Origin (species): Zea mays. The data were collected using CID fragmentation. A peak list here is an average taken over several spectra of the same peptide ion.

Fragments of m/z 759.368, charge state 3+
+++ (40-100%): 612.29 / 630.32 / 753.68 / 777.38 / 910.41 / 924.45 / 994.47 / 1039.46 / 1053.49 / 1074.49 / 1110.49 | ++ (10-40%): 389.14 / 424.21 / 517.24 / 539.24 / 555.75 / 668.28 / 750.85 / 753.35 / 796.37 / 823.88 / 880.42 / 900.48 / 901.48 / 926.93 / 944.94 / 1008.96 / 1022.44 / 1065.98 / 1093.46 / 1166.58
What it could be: {"KC[Carbamidomethyl]VELFFEIAENKEDYNK": "99%"}
Modified residues: carbamidomethylation on C2 | Calculated mass: 2275.0831 Da | Explained intensity: 93% | Cleavages seen: 15 of 17 | Order not fixed by the main ion series: Y16-K18
Fragment annotation:
ion	m/z
int. C[Carbamidomethyl]VE	389.14
y3	424.21
b4	517.24
y4	539.24
y9^2+	555.75
y10^2+	612.29
b5	630.32
y5	668.28
p-H2O^3+	753.35
p-NH3^3+	753.68
b6	777.38
y6	796.37
y13^2+	823.88
y14^2+	880.42
y7	910.41
b7	924.45
b15^2+	926.93
y15^2+	944.94
y16^2+	994.47
y8-NH3	1022.44
y8	1039.46
b8	1053.49
y17-NH3^2+	1065.98
y17^2+	1074.49
y9-NH3	1093.46
y9	1110.49
b9	1166.58